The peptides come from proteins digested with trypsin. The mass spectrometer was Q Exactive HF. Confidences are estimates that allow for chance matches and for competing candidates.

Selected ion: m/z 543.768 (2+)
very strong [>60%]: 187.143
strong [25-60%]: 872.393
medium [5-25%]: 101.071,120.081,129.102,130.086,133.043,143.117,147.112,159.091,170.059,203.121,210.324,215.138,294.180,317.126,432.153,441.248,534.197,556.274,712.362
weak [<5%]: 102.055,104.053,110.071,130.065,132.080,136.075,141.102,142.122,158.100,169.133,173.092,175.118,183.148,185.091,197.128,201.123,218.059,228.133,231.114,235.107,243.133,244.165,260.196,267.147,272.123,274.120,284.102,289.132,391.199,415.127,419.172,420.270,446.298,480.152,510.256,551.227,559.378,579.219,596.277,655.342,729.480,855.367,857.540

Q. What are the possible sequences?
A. TIC[Carbamidomethyl]GVDFFK
Match confidence: very strong, 99%

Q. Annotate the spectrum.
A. a2 187.14, y7 872.39, imm(F) 120.08, y1-18 129.10, imm(C(cam)) 133.04, b2 215.14, y6 712.36, y1 147.11, y4 556.27, internal C[Carbamidomethyl]GVD 432.15, y3 441.25, internal C[Carbamidomethyl]GV 317.13, y2 294.18, y1-17 130.09, internal C[Carbamidomethyl]G 218.06, y7-17 855.37, internal GVD 272.12, y5 655.34, b2-18 197.13, internal IC[Carbamidomethyl] 274.12

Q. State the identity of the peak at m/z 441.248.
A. The peak at m/z 441.248 is the ion y3, which here means the last 3 residues (FFK), charge 1+.

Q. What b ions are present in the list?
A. b2.